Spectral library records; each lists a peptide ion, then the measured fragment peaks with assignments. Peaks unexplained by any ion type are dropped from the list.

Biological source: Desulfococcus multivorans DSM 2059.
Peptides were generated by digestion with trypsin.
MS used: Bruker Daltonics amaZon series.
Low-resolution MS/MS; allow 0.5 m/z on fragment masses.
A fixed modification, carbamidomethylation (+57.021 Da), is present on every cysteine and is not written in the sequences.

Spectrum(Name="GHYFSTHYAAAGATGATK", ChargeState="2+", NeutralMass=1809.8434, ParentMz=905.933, masses=[505.32, 605.32, 747.49, 809.30, 812.54, 830.43, 896.93, 981.51, 982.62, 993.50, 1064.49, 1135.41], heights=[3, 4, 3, 13, 3, 7, 100, 6, 5, 5, 6, 3], ann=["b4", "y7", "y9", "y16²⁺", "b7-H2O", "b7", "prec-H2O²⁺", "y11", "y11 iso1", "b8", "b9", "b10"])
Match confidence: secure